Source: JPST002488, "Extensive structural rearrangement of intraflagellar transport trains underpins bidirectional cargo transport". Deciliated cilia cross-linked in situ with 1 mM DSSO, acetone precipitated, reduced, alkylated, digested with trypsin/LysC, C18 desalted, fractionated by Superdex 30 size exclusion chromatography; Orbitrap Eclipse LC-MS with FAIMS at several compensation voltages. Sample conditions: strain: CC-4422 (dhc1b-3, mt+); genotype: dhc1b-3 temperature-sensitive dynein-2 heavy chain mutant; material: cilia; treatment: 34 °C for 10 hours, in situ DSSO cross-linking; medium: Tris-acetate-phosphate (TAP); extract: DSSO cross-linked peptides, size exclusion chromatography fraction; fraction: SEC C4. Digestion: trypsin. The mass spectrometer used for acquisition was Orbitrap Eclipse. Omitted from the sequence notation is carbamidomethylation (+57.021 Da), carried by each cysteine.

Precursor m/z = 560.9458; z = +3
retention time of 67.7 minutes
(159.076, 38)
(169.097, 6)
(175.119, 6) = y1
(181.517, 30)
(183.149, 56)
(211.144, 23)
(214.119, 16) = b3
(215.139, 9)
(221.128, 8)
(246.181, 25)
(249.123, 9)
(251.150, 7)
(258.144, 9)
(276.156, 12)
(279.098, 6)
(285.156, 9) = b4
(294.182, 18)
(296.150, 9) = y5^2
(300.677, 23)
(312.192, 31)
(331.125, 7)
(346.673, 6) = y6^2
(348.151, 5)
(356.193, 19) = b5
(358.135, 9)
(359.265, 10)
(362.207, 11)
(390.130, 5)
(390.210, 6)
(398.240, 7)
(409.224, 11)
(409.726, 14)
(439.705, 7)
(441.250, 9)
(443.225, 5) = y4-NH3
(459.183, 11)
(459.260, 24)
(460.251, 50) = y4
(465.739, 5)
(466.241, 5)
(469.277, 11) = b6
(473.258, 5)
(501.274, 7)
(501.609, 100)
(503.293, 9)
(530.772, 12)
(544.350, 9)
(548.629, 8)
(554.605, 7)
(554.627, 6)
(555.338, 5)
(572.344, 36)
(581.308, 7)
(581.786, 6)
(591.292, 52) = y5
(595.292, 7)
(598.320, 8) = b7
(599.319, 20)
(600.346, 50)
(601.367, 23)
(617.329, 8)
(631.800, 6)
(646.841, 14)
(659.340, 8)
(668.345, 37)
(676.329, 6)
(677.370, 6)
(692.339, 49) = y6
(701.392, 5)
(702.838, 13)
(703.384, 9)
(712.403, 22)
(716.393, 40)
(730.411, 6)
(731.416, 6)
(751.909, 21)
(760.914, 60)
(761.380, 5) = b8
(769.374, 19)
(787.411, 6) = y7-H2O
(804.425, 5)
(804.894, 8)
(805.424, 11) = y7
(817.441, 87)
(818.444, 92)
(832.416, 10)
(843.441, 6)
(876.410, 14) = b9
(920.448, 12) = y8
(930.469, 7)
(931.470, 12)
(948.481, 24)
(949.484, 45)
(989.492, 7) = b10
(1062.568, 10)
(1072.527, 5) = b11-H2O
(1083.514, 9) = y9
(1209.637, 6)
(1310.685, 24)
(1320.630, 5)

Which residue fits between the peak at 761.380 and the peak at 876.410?
Gap 115.030: aspartate (D), residue mass 115.027.

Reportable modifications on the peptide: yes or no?
The answer is no.

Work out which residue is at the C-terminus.
Residue: arginine (R).

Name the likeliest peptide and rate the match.
AAAAALEYDLTMGLDR
Confidence: firm, 99%
Close rivals: none
Probably mixed in: GTPITFLMTDNQIVK (3+), giving b2 159.076, y2 246.181, y3 359.265, y5 601.367, b6 617.329, y6 716.393, b7 730.411, y7 817.441, y8 948.481